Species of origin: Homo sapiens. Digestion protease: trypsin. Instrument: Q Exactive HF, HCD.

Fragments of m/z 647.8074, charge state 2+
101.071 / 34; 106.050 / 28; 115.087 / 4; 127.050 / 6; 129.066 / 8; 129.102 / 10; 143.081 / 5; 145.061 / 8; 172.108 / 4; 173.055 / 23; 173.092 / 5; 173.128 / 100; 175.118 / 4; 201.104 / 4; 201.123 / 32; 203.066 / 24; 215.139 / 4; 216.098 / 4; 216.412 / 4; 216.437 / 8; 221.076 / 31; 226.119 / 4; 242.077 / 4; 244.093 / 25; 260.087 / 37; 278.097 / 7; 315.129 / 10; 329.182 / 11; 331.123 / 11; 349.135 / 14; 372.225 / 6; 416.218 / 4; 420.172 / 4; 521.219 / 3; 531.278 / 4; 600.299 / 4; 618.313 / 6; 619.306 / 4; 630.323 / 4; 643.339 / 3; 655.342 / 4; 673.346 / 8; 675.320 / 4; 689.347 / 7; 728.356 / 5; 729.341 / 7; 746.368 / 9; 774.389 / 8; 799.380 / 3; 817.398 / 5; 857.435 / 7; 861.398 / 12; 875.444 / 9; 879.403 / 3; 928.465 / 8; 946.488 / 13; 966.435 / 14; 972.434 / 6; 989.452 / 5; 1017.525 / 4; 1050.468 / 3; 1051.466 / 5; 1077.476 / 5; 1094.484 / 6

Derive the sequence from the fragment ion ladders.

The precursor appears at m/z 647.8074 with charge 2+; its neutral mass is 1293.600 Da.

Starting from water plus a proton (19.018), the y series reads from the C-terminus:
y1 106.050: +87.032 = S
y2 221.076: +115.026 = D
y3 278.097: +57.021 = G
y4 349.135: +71.038 = A
y5 420.172: +71.037 = A
y6 521.219: +101.047 = T
y ion 879.403: +358.184 = residues left unassigned
y ion 966.435: +87.032 = S
y ion 1094.484: +128.049 = Q
Interval from the last y ion to the full peptide (MH+): 200.12 = maybe L/I + S, or T + V; order not shown

b series, N-terminal residue first, counted from a proton (1.007):
b2 201.123: +200.116 = maybe L/I + S, or T + V; order not shown
b3 329.182: +128.059 = Q
b4 416.218: +87.036 = S
b6 673.346: +257.128 = maybe A + W, or E + K; order not shown
b7 774.389: +101.043 = T
b8 875.444: +101.055 = T
b9 946.488: +71.044 = A
b10 1017.525: +71.037 = A
How far from the last b ion to MH+ minus water? 259.07 = residues left unassigned

Together the steps give {200.116}QS{257.128}TTAAGDS, with each open stretch written as its mass.

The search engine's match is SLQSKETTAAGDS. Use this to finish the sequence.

200.116 = SL (calculated 200.116)
257.128 = KE (calculated 257.138)
Total: 1293.605 Da calculated, 1293.600 Da from the precursor.

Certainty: 99%
Fragment matches: y1 (106.050) | y2 (221.076) | y3 (278.097) | y4 (349.135) | y5 (420.172) | y6 (521.219) | y9 (879.403) | y10 (966.435) | y11 (1094.484) | b2 (201.123) | b3 (329.182) | b4 (416.218) | b6 (673.346) | b7 (774.389) | b8 (875.444) | b9 (946.488) | b10 (1017.525) | y2-H2O (203.066) | y3-H2O (260.087) | y4-H2O (331.123) | y9-H2O (861.398) | y11-NH3 (1077.476) | b6-H2O (655.342) | b8-H2O (857.435) | b9-H2O (928.465) | a2 (173.128) | int. AA-CO (115.087) | int. AG (129.066) | int. AA (143.081) | int. GD-CO (145.061) | int. GD (173.055) | int. TA (173.092) | int. QS (216.098) | int. AGD (244.093) | int. AAGD (315.129) | imm(Q) (101.071)